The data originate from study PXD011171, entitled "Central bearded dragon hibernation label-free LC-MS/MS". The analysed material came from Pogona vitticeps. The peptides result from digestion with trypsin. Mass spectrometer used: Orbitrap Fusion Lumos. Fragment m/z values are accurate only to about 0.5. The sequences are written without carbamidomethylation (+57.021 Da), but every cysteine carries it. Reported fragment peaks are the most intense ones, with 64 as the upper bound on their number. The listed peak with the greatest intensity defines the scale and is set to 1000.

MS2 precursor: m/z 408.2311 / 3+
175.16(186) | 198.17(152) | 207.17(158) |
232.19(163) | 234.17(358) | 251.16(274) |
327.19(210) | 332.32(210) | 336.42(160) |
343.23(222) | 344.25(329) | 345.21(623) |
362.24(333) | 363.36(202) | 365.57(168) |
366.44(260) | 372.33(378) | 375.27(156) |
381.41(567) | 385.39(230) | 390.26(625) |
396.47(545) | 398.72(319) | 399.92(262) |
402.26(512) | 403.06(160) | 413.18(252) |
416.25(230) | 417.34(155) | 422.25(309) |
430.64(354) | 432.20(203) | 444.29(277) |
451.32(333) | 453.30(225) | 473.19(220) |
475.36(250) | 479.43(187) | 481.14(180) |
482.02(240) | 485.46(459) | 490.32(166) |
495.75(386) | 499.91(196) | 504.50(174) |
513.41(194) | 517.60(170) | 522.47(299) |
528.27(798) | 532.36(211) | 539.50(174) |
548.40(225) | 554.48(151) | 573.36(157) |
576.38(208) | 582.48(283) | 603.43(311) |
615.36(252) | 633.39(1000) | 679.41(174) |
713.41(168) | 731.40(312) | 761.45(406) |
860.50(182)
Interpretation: QSFVKGTIQSK (very strong, 99%)
Molecular formula: C54H91N15O17 | Calculated mass: 1221.6717 Da | Error: -0.2 ppm | Share of listed intensity explained: 32% | Organism: Pogona vitticeps | Precursor neutral mass: 1221.671 Da
Fragment annotation:
ion	m/z
y2	234.17
y3	362.24
y4	475.36
y5	576.38
y6	633.39
y7	761.45
y7^2	381.41
y8	860.50
y8^2	430.64
y9^2	504.50
b9^2	495.75
b2-H2O	198.17
b4-H2O	444.29
b3-H2O or y3-NH3	345.21
precursor-H2O^3	402.26